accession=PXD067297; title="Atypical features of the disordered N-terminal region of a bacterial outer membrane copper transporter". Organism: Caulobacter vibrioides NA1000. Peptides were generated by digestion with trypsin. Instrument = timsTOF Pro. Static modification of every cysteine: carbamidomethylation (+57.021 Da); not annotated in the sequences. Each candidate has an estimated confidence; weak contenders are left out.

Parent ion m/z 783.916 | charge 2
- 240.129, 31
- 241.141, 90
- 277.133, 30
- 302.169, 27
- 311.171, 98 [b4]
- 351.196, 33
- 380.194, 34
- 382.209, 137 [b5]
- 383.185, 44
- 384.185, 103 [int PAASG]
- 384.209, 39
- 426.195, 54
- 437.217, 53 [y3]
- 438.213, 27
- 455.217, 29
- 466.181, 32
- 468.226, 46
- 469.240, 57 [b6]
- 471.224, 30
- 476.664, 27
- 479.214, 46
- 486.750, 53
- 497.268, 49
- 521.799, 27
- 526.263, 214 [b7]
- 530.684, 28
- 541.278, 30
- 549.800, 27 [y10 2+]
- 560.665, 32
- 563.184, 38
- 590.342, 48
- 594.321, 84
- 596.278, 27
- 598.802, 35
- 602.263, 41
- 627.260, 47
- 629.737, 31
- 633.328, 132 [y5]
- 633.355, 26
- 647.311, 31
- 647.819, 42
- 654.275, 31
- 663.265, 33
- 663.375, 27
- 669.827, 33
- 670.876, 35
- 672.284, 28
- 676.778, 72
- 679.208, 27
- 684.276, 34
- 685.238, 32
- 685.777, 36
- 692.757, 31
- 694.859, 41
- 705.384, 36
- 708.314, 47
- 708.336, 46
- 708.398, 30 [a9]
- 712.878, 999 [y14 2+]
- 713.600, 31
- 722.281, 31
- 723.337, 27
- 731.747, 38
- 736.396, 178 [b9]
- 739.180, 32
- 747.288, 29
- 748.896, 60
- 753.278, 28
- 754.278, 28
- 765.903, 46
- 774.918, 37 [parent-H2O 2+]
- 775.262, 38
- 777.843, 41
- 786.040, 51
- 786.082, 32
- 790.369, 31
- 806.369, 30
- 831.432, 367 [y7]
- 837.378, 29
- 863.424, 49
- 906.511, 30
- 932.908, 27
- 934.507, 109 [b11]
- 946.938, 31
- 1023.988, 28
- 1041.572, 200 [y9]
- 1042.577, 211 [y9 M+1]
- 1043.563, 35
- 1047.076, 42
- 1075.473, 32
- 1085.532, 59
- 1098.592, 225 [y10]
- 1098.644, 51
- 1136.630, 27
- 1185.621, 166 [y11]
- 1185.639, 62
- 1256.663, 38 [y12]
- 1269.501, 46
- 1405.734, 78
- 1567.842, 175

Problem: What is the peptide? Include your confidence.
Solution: AAPAASGPLPTPVFDR
Match probability: 99%